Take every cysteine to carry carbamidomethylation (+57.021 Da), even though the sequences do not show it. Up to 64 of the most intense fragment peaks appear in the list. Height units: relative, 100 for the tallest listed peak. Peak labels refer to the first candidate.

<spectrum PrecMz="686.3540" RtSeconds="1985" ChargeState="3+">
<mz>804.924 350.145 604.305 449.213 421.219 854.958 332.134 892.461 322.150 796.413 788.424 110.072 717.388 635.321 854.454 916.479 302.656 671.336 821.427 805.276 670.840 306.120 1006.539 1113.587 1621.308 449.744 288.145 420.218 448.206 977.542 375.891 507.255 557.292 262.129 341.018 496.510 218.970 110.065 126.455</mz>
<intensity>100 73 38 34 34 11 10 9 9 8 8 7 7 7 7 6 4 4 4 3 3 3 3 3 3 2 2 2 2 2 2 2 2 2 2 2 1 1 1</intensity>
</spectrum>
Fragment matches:
ion	m/z
y4	420.218
y5 +S	507.255
y6 +P	604.305
y6++	302.656
y7 +L	717.388
y8 +A	788.424
y9 +Q	916.479
y15++	804.924
y16++ +V	854.454
b3 +(pyro)-QTH	350.145
b4 +V	449.213
b11++	635.321
b12++ +A	670.840
y9-H2O++	449.744
y15-NH3++	796.413
b3-H2O	332.134
a3	322.150
a4	421.219
imm. H	110.072
b12++ isotope	671.336
y16++ isotope	854.958
Candidates:
* (pyro)-QTHVPNREPVQALPSSASR (0.90)
Modified residues: cyclisation to pyroglutamate on the N-terminus | Chemical formula: C87H141N29O29 | Calculated monoisotopic mass: 2056.0450 Da | Mass error: -2.3 ppm | Share of listed intensity explained: 89% | Backbone bonds with an ion: 8 of 18 | From protein: RNA polymerase II elongation factor ELL3 (ELL3, Q9HB65) | Taxon: Homo sapiens | Residues whose order the peaks leave open: Q1-H3, P5-V10, S16-R19

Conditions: The sample under study is from Homo sapiens. These are HCD spectra.